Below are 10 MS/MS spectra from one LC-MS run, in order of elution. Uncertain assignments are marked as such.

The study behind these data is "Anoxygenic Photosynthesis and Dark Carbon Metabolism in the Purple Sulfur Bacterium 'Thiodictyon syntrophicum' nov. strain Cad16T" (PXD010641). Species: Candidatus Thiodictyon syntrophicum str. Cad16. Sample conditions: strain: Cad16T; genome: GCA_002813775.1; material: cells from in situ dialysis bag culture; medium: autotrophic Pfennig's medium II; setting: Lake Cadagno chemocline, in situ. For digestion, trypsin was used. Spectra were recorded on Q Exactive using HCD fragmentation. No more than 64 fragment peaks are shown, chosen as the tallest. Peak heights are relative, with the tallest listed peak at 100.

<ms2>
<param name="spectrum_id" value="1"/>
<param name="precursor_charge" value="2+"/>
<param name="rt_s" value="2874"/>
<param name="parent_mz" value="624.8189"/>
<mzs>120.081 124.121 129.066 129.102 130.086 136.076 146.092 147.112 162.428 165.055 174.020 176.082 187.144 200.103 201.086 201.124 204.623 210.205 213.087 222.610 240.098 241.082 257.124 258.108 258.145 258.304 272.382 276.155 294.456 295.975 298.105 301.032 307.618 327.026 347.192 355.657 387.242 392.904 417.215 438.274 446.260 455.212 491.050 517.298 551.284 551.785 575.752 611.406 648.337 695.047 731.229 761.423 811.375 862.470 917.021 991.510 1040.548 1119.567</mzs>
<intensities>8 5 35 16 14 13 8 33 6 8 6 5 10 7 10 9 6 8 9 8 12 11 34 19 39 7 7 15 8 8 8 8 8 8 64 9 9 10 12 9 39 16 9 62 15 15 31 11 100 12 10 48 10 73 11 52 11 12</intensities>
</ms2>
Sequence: GAQETLMAVAEK via the M+1 peak, 99%
Mods: none
Calculated monoisotopic mass: 1246.6227 Da
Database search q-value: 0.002
Neutral mass: 1247.623 Da (M+1 peak)
Matched peaks:
m/z 129.066: b2
m/z 129.102: y1-H2O
m/z 130.086: y1-NH3
m/z 147.112: y1
m/z 200.103: int. AQ
m/z 201.086: int. AE
m/z 240.098: b3-NH3
m/z 257.124: b3
m/z 258.108: int. QE
m/z 258.145: y2-H2O
m/z 276.155: y2
m/z 347.192: y3
m/z 417.215: int. TLMA
m/z 446.260: y4
m/z 517.298: y5
m/z 551.284: y10-H2O++
m/z 551.785: y10-H2O++ isotope
m/z 648.337: y6
m/z 761.423: y7
m/z 862.470: y8
m/z 991.510: y9
m/z 1119.567: y10

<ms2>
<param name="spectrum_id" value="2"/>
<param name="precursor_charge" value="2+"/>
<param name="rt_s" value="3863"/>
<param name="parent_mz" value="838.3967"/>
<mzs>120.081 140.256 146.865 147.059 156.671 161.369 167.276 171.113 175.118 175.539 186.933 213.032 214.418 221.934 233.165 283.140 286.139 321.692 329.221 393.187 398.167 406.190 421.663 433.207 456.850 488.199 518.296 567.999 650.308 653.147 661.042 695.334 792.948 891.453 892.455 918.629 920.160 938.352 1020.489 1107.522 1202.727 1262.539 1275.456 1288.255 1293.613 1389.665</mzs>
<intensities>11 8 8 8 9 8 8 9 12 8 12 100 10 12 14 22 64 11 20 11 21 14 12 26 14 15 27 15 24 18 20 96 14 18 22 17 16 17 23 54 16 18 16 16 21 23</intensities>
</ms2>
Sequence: VADPGQSEGALWASMR via the M+1 peak, 90%
Mods: none
Calculated monoisotopic mass: 1673.7832 Da
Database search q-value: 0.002
Neutral mass: 1674.779 Da (M+1 peak)
Matched peaks:
m/z 171.113: b2
m/z 175.118: y1
m/z 283.140: int. PGQ
m/z 286.139: b3
m/z 393.187: y3
m/z 398.167: int. DPGQ
m/z 650.308: y5
m/z 695.334: y13++
m/z 891.453: y8
m/z 892.455: y8 isotope
m/z 1020.489: y9
m/z 1107.522: y10
m/z 1389.665: y13

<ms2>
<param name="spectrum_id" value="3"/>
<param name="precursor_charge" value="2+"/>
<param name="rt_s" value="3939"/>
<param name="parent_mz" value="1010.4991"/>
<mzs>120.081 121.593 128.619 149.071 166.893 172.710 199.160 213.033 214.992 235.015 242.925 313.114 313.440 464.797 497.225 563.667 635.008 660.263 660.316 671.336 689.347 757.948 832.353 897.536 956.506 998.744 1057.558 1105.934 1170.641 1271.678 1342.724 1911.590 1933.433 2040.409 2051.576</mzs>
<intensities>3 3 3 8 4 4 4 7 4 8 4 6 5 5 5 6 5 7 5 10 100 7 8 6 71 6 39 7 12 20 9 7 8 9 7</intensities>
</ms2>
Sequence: AEGGSEFATLTPAVPTATGDK, 90%
Mods: none
Calculated monoisotopic mass: 2018.9797 Da
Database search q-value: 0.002
Neutral mass: 2018.984 Da
Cleavage: one end was not made by the enzyme
Matched peaks:
m/z 120.081: imm(F)
m/z 660.263: b7-H2O
m/z 671.336: y7-H2O
m/z 689.347: y7
m/z 832.353: b9-H2O
m/z 956.506: y10
m/z 1057.558: y11
m/z 1170.641: y12
m/z 1271.678: y13
m/z 1342.724: y14

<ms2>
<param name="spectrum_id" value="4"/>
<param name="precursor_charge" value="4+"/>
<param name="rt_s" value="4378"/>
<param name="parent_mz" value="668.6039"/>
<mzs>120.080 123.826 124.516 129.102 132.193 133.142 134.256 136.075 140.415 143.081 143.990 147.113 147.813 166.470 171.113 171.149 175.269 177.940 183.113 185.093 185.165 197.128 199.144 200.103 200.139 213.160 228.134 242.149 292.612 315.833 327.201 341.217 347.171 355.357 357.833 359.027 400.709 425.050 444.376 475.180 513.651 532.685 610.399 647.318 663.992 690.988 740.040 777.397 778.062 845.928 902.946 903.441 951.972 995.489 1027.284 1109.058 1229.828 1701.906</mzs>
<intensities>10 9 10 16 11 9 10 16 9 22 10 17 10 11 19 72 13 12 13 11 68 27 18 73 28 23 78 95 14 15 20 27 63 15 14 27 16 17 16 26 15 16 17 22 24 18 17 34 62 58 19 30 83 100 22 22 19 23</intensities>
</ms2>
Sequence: AAVVLNISPDHLDRYPDLAAYSAAK via the M+1 peak, 90%
Mods: none
Calculated monoisotopic mass: 2669.3813 Da
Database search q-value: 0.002
Neutral mass: 2670.386 Da (M+1 peak)
Matched peaks:
m/z 129.102: y1-H2O
m/z 136.075: imm(Y)
m/z 143.081: b2
m/z 147.113: y1
m/z 200.139: y2-H2O
m/z 242.149: b3
m/z 327.201: int. VLN
m/z 341.217: b4
m/z 663.992: y18+++
m/z 777.397: y14++
m/z 845.928: y15++
m/z 903.441: y16++
m/z 951.972: y17++
m/z 995.489: y18++
m/z 1109.058: y20++

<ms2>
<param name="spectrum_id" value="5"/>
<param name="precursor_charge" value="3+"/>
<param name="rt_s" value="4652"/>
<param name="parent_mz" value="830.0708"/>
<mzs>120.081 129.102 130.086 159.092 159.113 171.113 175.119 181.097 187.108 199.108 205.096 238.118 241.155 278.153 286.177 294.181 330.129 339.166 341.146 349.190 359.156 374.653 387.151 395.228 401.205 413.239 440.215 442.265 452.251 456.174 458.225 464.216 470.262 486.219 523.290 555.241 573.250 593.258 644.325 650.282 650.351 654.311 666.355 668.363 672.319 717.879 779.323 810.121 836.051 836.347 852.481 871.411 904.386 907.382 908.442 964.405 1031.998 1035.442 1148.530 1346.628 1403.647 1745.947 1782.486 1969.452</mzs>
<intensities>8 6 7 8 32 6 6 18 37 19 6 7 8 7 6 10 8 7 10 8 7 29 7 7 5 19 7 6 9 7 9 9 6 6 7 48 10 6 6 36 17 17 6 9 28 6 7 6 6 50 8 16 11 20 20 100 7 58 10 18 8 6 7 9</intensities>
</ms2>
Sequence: SVVDDGVPTITGPTLAGAGEGEDAMK via the M+1 peak, 98%
Mods: none
Calculated monoisotopic mass: 2486.1846 Da
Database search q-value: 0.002
Neutral mass: 2487.191 Da (M+1 peak)
Matched peaks:
m/z 129.102: y1-H2O
m/z 130.086: y1-NH3
m/z 159.113: a2
m/z 171.113: int. PT-CO
m/z 181.097: int. PT-H2O
m/z 187.108: b2
m/z 199.108: int. PT
m/z 278.153: y2
m/z 286.177: b3
m/z 330.129: int. VDD
m/z 349.190: y3
m/z 387.151: int. VDDG
m/z 401.205: b4
m/z 413.239: int. PTIT
m/z 464.216: y4
m/z 470.262: int. PTITG
m/z 555.241: b6-H2O
m/z 573.250: b6
m/z 593.258: y5
m/z 644.325: a7
m/z 650.282: y6
m/z 654.311: b7-H2O
m/z 672.319: b7
m/z 779.323: y7
m/z 836.347: y8
m/z 907.382: y9
m/z 908.442: y19++
m/z 964.405: y10
m/z 1035.442: y11
m/z 1148.530: y12
m/z 1346.628: y14
m/z 1403.647: y15

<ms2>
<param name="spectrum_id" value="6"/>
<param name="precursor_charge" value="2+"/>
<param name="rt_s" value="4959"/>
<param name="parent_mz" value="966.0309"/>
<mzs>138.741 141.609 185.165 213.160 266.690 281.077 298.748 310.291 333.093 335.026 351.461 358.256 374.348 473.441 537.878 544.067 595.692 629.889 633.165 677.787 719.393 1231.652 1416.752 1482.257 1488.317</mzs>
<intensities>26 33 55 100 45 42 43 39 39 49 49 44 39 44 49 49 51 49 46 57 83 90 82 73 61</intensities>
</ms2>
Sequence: VLLSTGQADAALAAADTLTK via the M+1 peak, 60%; alternatively none of these, 40%
Neutral mass: 1930.047 Da (M+1 peak)
Matched peaks:
m/z 185.165: a2
m/z 213.160: b2
m/z 719.393: y7
m/z 1231.652: y13
m/z 1416.752: y15

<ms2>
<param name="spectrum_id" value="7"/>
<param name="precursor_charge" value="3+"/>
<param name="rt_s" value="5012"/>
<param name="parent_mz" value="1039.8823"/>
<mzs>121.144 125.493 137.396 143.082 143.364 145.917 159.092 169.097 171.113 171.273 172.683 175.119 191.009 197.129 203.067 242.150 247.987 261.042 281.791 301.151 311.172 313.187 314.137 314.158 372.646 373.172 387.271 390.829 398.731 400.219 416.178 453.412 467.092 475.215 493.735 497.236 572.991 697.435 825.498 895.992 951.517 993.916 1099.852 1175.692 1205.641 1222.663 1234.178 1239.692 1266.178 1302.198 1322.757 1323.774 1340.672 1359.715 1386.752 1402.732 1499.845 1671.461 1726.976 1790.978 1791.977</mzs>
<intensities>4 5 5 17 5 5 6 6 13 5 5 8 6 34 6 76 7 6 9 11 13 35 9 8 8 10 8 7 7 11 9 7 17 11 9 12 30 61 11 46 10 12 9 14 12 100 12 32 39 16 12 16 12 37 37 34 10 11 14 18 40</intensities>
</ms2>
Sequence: AAVASDASPTDLVQPGHIFPVM(ox)AQPGGVLVR via the M+1 peak, 90%
Mods: oxidation on M22
Calculated monoisotopic mass: 3115.6125 Da
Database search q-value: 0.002
Neutral mass: 3116.625 Da (M+1 peak)
Matched peaks:
m/z 143.082: b2
m/z 171.113: int. AV
m/z 175.119: y1
m/z 197.129: int. PV
m/z 203.067: int. SD
m/z 242.150: b3
m/z 311.172: int. PGGV
m/z 313.187: b4
m/z 314.137: int. PTD
m/z 373.172: int. VASD
m/z 387.271: y3
m/z 400.219: b5
m/z 497.236: b6-H2O
m/z 697.435: y7
m/z 825.498: y8
m/z 895.992: y17++
m/z 951.517: y18-NH3++
m/z 1175.692: y12-CH4SO
m/z 1222.663: y23++
m/z 1234.178: y24-CH4SO++
m/z 1239.692: y12
m/z 1266.178: y24++
m/z 1322.757: y13-CH4SO
m/z 1386.752: y13
m/z 1402.732: y27++
m/z 1499.845: y14
m/z 1726.976: y17-CH4SO
m/z 1790.978: y17
m/z 1791.977: y17 isotope

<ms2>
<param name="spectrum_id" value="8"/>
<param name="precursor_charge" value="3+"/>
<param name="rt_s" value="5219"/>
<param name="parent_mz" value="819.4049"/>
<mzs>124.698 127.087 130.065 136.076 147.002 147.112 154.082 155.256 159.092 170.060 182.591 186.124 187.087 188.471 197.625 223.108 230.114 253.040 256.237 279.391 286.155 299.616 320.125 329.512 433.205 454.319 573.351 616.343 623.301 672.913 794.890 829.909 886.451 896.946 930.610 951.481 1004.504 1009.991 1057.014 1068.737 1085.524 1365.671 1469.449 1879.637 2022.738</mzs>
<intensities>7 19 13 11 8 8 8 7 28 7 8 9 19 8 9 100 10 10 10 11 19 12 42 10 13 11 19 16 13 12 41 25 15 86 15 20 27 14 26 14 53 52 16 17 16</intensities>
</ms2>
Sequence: VWGPDELAEEGIGEREDWVLR via the M+1 peak, 90%
Mods: none
Calculated monoisotopic mass: 2454.1816 Da
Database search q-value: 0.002
Neutral mass: 2455.193 Da (M+1 peak)
Matched peaks:
m/z 159.092: imm(W)
m/z 286.155: b2
m/z 573.351: y4
m/z 829.909: y14++
m/z 886.451: y15++
m/z 1057.014: y18++
m/z 1085.524: y19++

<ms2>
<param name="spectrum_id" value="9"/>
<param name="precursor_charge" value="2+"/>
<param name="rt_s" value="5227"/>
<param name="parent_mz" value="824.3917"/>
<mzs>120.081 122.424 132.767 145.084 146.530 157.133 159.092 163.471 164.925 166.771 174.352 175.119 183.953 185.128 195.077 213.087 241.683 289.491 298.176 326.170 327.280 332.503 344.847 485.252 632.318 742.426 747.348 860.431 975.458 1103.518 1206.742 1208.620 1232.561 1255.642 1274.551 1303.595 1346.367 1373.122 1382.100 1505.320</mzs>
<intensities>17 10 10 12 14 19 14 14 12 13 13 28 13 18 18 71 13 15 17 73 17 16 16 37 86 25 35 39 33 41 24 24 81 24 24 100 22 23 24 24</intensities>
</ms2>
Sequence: ETLAEQDLDFFYR via the M+1 peak, 99%
Mods: none
Calculated monoisotopic mass: 1645.7624 Da
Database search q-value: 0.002
Neutral mass: 1646.769 Da (M+1 peak)
Matched peaks:
m/z 120.081: imm(F)
m/z 157.133: int. LA-CO
m/z 175.119: y1
m/z 185.128: int. LA
m/z 213.087: b2-H2O
m/z 326.170: b3-H2O
m/z 485.252: y3
m/z 632.318: y4
m/z 747.348: y5
m/z 860.431: y6
m/z 975.458: y7
m/z 1103.518: y8
m/z 1232.561: y9
m/z 1303.595: y10

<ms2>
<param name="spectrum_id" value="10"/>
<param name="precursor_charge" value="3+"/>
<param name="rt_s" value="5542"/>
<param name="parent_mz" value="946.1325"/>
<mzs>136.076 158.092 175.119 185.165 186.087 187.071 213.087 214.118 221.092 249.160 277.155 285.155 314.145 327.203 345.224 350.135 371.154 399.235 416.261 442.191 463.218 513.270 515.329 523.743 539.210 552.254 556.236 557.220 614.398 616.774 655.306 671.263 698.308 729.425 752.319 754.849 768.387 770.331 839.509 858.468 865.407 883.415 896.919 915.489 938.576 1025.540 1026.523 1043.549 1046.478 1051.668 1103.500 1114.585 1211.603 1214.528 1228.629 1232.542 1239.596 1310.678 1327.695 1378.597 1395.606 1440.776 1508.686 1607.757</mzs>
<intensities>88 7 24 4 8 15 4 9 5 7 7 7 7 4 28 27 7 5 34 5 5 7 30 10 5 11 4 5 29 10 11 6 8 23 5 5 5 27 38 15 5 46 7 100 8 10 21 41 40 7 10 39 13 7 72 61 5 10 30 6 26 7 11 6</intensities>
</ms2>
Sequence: DPGTGENVLYGEYLVNAQGEDVVAGIR via the M+1 peak, 80%; alternatively PDGTGENVLYGEYLVNAQGEDVVAGIR via the M+1 peak, 15%
The peaks leave doubt about the order of one residue pair.
Neutral mass: 2835.376 Da (M+1 peak)
Matched peaks (first sequence):
m/z 136.076: imm(Y)
m/z 158.092: y1-NH3
m/z 175.119: y1
m/z 186.087: int. NA
m/z 187.071: int. GE
m/z 213.087: b2
m/z 214.118: int. NV
m/z 221.092: int. YG
m/z 249.160: int. LY-CO
m/z 277.155: int. LY
m/z 285.155: int. VNA
m/z 314.145: int. NAQ
m/z 327.203: int. NVL
m/z 345.224: y3
m/z 350.135: int. YGE
m/z 371.154: b4
m/z 399.235: y4-NH3
m/z 416.261: y4
m/z 442.191: int. PGTGE
m/z 463.218: int. LYGE
m/z 513.270: y10-H2O++
m/z 515.329: y5
m/z 539.210: b6-H2O
m/z 556.236: int. PGTGEN
m/z 557.220: b6
m/z 614.398: y6
m/z 671.263: b7
m/z 729.425: y7
m/z 752.319: b8-H2O
m/z 770.331: b8
m/z 858.468: y8
m/z 865.407: b9-H2O
m/z 883.415: b9
m/z 915.489: y9
m/z 1025.540: y10-H2O
m/z 1026.523: y10-NH3
m/z 1043.549: y10
m/z 1046.478: b10
m/z 1103.500: b11
m/z 1114.585: y11
m/z 1211.603: y12-NH3
m/z 1214.528: b12-H2O
m/z 1228.629: y12
m/z 1232.542: b12
m/z 1310.678: y13-NH3
m/z 1327.695: y13
m/z 1395.606: b13
m/z 1440.776: y14
m/z 1508.686: b14
m/z 1607.757: b15